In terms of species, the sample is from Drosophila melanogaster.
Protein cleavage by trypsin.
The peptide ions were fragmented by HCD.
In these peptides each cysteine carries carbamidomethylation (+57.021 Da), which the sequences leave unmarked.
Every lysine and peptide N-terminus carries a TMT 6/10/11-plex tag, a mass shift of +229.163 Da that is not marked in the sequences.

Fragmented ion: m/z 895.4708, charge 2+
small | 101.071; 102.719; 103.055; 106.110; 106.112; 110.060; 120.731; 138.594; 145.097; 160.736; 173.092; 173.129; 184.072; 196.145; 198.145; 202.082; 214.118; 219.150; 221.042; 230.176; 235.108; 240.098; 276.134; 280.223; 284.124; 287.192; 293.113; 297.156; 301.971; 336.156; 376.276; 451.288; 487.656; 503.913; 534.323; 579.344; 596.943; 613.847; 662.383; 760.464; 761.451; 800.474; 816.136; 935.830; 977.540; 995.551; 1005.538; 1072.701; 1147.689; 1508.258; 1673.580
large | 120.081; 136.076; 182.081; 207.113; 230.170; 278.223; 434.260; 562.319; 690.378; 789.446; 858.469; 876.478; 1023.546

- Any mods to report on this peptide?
  None.

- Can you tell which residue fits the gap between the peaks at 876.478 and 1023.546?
  Observed difference: 147.068. Matching residue: phenylalanine (F). Residue mass: 147.068.

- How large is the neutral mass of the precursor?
  By the relation M = (m/z − 1.00728) × 2, M is 1788.927 Da.

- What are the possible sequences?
  #1 GFQQVSFVNSIATY - 0.99

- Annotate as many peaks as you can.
  101.071,Imm-Q
120.081,Imm-F
136.076,Imm-Y
145.097,AT-CO internal
173.092,AT internal
182.081,y1
184.072,NS-H2O internal
202.082,NS internal
207.113,SF-CO internal
214.118,VN internal
230.170,whole tag
235.108,SF internal
276.134,FQ internal
287.192,b1
336.156,y3-H2O
434.260,b2
534.323,a3
562.319,b3
662.383,a4
690.378,b4
761.451,a5
789.446,b5
858.469,b6-H2O
876.478,b6
995.551,a7
1005.538,b7-H2O
1023.546,b7

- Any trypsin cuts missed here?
  There are none.

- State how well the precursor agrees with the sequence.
  The theoretical m/z is 895.4697, which gives an error of +1.2 ppm.

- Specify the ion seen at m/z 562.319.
  The signal at m/z 562.319 corresponds to b3, namely the first 3 residues (GFQ), charge 1+.